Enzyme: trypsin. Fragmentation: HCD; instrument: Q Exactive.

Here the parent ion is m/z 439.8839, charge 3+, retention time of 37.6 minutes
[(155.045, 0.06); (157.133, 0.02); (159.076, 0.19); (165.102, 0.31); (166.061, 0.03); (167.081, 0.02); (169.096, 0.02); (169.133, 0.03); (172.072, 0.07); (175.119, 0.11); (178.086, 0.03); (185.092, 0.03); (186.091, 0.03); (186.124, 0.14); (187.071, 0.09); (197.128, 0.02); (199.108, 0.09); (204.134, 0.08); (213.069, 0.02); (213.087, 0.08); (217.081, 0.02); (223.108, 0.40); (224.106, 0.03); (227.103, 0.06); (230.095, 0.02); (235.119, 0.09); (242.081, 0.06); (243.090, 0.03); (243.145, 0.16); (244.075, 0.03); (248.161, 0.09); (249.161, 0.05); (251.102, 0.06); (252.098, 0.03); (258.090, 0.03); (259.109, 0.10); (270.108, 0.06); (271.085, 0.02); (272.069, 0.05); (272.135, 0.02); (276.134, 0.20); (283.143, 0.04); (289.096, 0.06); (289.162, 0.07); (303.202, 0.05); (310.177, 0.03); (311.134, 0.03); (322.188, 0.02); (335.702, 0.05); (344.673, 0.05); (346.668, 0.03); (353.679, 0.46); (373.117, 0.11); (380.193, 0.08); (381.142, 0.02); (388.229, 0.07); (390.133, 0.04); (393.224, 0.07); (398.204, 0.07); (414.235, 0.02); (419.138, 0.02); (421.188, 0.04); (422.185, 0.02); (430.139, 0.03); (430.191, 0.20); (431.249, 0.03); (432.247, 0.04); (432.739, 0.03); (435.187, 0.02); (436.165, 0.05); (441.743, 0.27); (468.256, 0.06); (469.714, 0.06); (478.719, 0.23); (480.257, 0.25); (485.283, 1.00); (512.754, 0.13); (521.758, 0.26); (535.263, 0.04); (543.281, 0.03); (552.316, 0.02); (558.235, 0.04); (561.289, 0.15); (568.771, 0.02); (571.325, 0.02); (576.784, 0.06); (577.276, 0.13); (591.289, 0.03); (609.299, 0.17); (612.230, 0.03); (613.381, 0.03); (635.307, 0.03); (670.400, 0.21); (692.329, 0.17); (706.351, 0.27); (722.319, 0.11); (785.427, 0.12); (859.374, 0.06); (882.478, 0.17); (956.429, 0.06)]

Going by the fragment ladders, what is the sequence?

The precursor ion (m/z 439.8839, charge 3+) has a neutral mass of 1316.630 Da.

From a start of water plus a proton (19.018), the y ions read from the C-terminal end:
y1 175.119: +156.101 = R
y2 289.162: +114.043 = N
y3 388.229: +99.067 = V
y4 485.283: +97.054 = P
y5 613.381: +128.098 = K
y6 670.400: +57.019 = G
y7 785.427: +115.027 = D
y8 882.478: +97.051 = P
Beyond the last y ion, up to the whole peptide (MH+): 435.16 = a gap (residues unknown)

Stepping through the b ions from the N-terminus, beginning from a proton (1.007):
b2 276.134: +275.127 = a gap, perhaps F + Q, or K + M(+15.99)
b3 436.165: +160.031 = C(+57.02)

So far the sequence reads (275.127 Da)C[Carbamidomethyl]PDGKPVNR, with masses in place of the unread parts.

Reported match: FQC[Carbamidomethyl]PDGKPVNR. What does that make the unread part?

FQ weighs 275.127, for the gap of 275.127.
The whole peptide comes to 1316.630 Da, against 1316.630 measured.

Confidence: 0.99
Explained peaks:
* 175.12 = y1
* 243.15 = y4++
* 259.11 = b2-NH3
* 270.11 = internal-PDG
* 272.14 = y2-NH3
* 276.13 = b2
* 289.16 = y2
* 335.70 = y6++
* 373.12 = internal-C[Carbamidomethyl]PD
* 388.23 = y3
* 398.20 = internal-PDGK
* 419.14 = b3-NH3
* 430.14 = internal-C[Carbamidomethyl]PDG
* 432.74 = y8-H2O++
* 436.17 = b3
* 441.74 = y8++
* 468.26 = y4-NH3
* 485.28 = y4
* 512.75 = y9-H2O++
* 521.76 = y9++
* 576.78 = y10-H2O++
* 577.28 = y10-NH3++
* 613.38 = y5
* 670.40 = y6
* 785.43 = y7
* 882.48 = y8